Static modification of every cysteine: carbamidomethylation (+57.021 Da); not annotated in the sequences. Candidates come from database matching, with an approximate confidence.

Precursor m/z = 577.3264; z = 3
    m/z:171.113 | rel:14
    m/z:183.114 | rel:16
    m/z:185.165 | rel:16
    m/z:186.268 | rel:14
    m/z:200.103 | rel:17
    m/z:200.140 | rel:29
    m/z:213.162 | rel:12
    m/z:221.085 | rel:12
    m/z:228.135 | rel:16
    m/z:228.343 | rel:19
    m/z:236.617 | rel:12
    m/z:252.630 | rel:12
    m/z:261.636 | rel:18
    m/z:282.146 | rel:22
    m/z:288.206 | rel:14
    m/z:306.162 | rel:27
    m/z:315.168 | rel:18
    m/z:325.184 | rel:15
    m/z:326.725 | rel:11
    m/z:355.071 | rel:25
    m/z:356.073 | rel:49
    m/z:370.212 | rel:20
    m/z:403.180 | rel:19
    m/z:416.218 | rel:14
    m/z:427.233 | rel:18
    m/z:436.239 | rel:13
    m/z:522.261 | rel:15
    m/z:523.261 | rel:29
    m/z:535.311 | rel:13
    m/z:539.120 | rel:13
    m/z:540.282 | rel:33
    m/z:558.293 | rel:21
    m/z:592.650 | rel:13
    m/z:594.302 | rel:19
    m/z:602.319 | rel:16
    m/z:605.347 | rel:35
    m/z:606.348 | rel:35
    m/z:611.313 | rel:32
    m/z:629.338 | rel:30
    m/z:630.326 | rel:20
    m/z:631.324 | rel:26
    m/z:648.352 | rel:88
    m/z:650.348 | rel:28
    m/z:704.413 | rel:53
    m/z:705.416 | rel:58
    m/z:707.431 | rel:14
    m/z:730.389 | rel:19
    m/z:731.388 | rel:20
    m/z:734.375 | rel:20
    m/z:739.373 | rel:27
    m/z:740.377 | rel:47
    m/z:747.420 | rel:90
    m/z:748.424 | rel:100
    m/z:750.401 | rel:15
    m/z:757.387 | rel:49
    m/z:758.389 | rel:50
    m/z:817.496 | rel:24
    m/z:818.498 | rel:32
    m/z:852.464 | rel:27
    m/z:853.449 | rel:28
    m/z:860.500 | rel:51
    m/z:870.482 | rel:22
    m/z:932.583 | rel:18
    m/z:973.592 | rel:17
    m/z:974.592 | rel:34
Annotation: {"a2": 200.140, "b2": 228.135, "b3-17": 282.146, "b4": 370.212, "internal ACK(+43.01)": 403.180, "b6-18": 540.282, "b6": 558.293, "b7-18": 611.313, "b7": 629.338, "y5-17": 631.324, "y5": 648.352, "y6-17": 730.389, "b14-17^2": 734.375, "b8-18": 739.373, "y6": 747.420, "b8": 757.387, "b9-18": 852.464, "b9-17": 853.449, "y7": 860.500, "b9": 870.482, "y8": 973.592}
First choice: QVAASTAQLLVACK(+43.01)VK (0.80); alternatively QVAASTAQLLVACKVK(+43.01) (0.10)
Localization is not certain.
Observed mass: 1728.957 Da

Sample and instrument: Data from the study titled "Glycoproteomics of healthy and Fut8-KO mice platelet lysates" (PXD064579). organism=Mus musculus. Platelet lysate proteins reduced, alkylated, trypsin digested, desalted on R3-C18 SPE, glycopeptides enriched by ZIC-HILIC-C8 SPE; nanoLC C18 75 min gradient, Orbitrap Exploris 480 positive mode DDA top10 HCD. Recorded for this sample: material: platelet lysate; extract: HILIC glycopeptide enrichment of tryptic peptides. Proteolytic enzyme: trypsin. Acquisition: HCD on Orbitrap Exploris 480.